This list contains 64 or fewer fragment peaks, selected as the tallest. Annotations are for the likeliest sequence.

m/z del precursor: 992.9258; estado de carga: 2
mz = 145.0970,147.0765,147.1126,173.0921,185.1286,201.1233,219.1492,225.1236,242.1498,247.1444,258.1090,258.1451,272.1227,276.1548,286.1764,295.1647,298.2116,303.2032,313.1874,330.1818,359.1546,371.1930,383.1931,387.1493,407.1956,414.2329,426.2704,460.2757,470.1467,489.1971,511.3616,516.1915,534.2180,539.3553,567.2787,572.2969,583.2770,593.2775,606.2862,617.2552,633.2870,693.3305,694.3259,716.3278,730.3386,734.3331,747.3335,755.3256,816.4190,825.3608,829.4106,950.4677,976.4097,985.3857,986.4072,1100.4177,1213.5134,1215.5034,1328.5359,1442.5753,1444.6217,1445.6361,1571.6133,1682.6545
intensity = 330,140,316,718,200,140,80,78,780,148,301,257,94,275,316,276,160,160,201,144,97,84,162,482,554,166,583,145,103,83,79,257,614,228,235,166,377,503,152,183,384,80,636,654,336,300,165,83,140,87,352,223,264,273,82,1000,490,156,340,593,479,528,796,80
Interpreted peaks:
mz,ion
147.1126,y1
276.1548,y2
407.1956,y3
593.2775,y4
694.3259,y5
825.3608,y6
985.3857,y7
1100.4177,y8
1213.5134,y9
1328.5359,y10
1442.5753,y11
1571.6133,y12
173.0921,b2
286.1764,b3
414.2329,b4
258.1451,y2-H2O
1682.6545,y13-NH3
755.3256,b7-NH3
145.0970,a2
185.1286,internal AL
242.1498,internal LQ
258.1090,internal QE
313.1874,internal ALQ
371.1930,internal LQE
Best candidate: TALQENDIDC[Carbamidomethyl]MTWMEK (high)
Formula: C82H129N21O30S3; Monoisotopic mass: 1983.8376 Da; Precursor mass error: -0.3 ppm; Backbone bonds with an ion: 14 of 15; Protein match: Anoctamin (NEMVEDRAFT_v1g30994, A7RKU8); Organism: Nematostella vectensis; Observed mass: 1983.837 Da; Order taken from the database: T1-A2

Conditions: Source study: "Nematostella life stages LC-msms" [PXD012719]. Sample source (organism): Nematostella vectensis. The peptides result from digestion with trypsin. Spectra were acquired on Q Exactive. Charge deconvolution was applied to those fragments whose charge was readable.